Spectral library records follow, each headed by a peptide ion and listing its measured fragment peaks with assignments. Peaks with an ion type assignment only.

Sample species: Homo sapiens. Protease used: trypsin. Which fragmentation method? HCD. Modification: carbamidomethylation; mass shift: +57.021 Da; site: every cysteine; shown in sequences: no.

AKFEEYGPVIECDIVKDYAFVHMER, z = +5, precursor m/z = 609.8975
#1 (120.08,1000) immonium F
#2 (136.08,455) immonium Y
#3 (169.13,252) int(PV-28)
#4 (825.38,189) b7
#5 (572.26,180) y4
#6 (155.08,162) int(GP)
#7 (102.06,160) immonium E
#8 (675.66,157) y16^3+
#9 (243.13,155) int(IE)
#10 (185.16,154) int(VI-28)
#11 (215.14,138) int(IE-28)
#12 (110.07,128) immonium H
#13 (197.13,128) int(PV)
#14 (286.63,122) y4^2+
#15 (175.12,117) y1
#16 (638.30,96) y15^3+ M+1
#17 (956.44,96) y15^2+
#18 (435.20,83) y3
#19 (892.42,82) y14^2+ M+1
#20 (605.29,78) b5
#21 (127.09,78) int(GP-28)
#22 (637.96,75) y15^3+
#23 (697.85,72) y11^2+
#24 (671.33,71) y5
#25 (648.31,71) y10^2+
#26 (104.05,67) immonium M
#27 (891.92,63) y14^2+
#28 (818.39,63) y6
#29 (254.15,62) int(GPV)
#30 (807.36,61) b7-18
#31 (889.43,58) y7
#32 (213.16,54) int(VI)
#33 (389.15,53) int(CDI)
#34 (200.14,53) b2
#35 (594.95,53) y14^3+
#36 (277.12,52) int(FE)
#37 (1295.62,50) y10
#38 (249.12,50) int(FE-28)
#39 (183.11,49) b2-17
#40 (1012.98,48) y16^2+
Conf.: confident, 99%

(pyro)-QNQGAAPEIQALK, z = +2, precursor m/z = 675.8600
#1 (411.16,1000) b4
#2 (798.47,649) y7
#3 (482.20,404) b5
#4 (147.11,293) y1
#5 (869.51,291) y8
#6 (354.14,268) b3
#7 (129.10,222) y1-18
#8 (101.07,218) immonium Q
#9 (394.14,166) b4-17
#10 (102.06,165) immonium E
#11 (227.10,139) int(PE)
#12 (226.08,129) b2
#13 (572.38,116) y5
#14 (130.09,112) y1-17
#15 (454.21,99) a5
#16 (331.23,91) y3
#17 (940.55,89) y9
#18 (340.19,88) int(PEI)
#19 (468.24,86) int(PEIQ)
#20 (459.30,51) y4
#21 (465.17,50) b5-17
#22 (761.33,49) b8-18
#23 (243.11,46) int(NQ)
#24 (399.74,43) y7^2+
#25 (260.20,42) y2
Conf.: fairly confident, 90%

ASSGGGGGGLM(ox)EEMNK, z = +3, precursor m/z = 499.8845
#1 (650.28,1000) y5
#2 (797.32,831) y6
#3 (129.10,471) y1-18
#4 (733.32,453) y6-64
#5 (261.16,432) y2
#6 (392.20,431) y3
#7 (159.08,376) b2
#8 (570.23,332) b9-18
#9 (131.08,303) y2^2+
#10 (521.24,288) y4
#11 (147.11,251) y1
#12 (632.27,214) y5-18
#13 (399.16,207) y6^2+
#14 (367.16,195) y6-64^2+
#15 (244.13,163) y2-17
#16 (228.10,157) b3-18
#17 (130.09,154) y1-17
#18 (701.32,152) b10
#19 (588.24,125) b9
#20 (406.13,111) int(M(ox)EE)
#21 (228.13,101) int(GGL)
#22 (1024.43,68) y9
Conf.: confident, 99%